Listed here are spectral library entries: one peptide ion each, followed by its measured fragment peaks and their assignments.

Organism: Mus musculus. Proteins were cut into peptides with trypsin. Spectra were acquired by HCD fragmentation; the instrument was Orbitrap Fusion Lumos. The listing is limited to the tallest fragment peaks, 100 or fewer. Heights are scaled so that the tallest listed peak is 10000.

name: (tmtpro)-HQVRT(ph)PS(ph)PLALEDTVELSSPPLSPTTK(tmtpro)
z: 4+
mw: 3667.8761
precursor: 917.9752
ions:
  119.049: 385
  120.081: 1251
  136.075: 5205
  152.056: 697
  155.081: 486
  157.097: 497  # int SP-CO
  172.071: 433
  178.373: 924
  183.149: 660  # int PL-CO
  185.092: 562  # int SP
  201.123: 450  # int TV
  211.144: 515  # int PL
  225.123: 468
  229.118: 392  # int VE
  230.076: 407
  230.170: 711
  233.092: 381
  233.180: 546
  245.076: 386  # int ED
  280.165: 407  # int PLS-H2O
  298.176: 926  # int PLS
  305.214: 991  # cleaved tag
  308.197: 1035  # int PPL
  340.210: 390
  367.234: 651
  375.737: 714  # y4++
  377.218: 797
  388.288: 737
  395.229: 2394  # int SPPL
  419.253: 515  # y5++
  442.273: 769  # b1+
  449.267: 671
  451.320: 4170  # y1+
  454.773: 1179  # b5-H3PO4++
  524.322: 604  # y7++
  537.810: 763
  552.367: 1913  # y2+
  563.842: 428  # y8-H2O++
  570.331: 551  # b2+
  572.347: 711
  572.848: 10000  # y8++
  582.359: 614
  586.798: 1729  # b7-H3PO4++
  612.331: 514
  636.969: 523  # b13+++
  653.415: 1180  # y3+
  664.649: 875
  669.351: 504
  670.652: 994  # b14+++
  677.868: 388
  679.413: 1265
  691.867: 682  # b9-H3PO4++
  705.446: 461
  726.374: 403
  727.384: 1307  # b10-H3PO4++
  736.435: 1118
  740.855: 1074  # b9++
  749.465: 570
  750.468: 8228  # y4+
  776.373: 1914  # b10++
  776.483: 971
  783.396: 444
  783.927: 969  # b11-H3PO4++
  799.460: 460
  832.915: 1500  # b11++
  837.500: 2620  # y5+
  847.520: 2266
  848.450: 927  # b12-H3PO4++
  857.467: 437
  865.978: 529
  897.438: 1177  # b12++
  898.428: 394
  898.491: 414
  905.962: 1080  # b13-H3PO4++
  907.498: 442
  908.538: 3335  # b5-H3PO4+
  947.480: 1995
  950.584: 631  # y6+
  954.951: 922  # b13++
  956.485: 657  # b14-H3PO4++
  984.551: 1005
  988.569: 638
  996.468: 2450  # b14-H2O++
  1005.475: 388  # b14++
  1006.020: 414  # b15-H3PO4++
  1012.464: 1101
  1021.553: 923
  1047.636: 2037  # y7+
  1070.541: 1558  # b16-H3PO4++
  1074.614: 479
  1078.597: 421
  1092.623: 380
  1113.098: 442
  1119.529: 694  # b16++
  1144.689: 3828  # y8+
  1147.118: 399
  1156.618: 447
  1162.092: 415
  1172.588: 1141  # b7-H3PO4+
  1196.106: 574
Confidence in the match: very high, 99%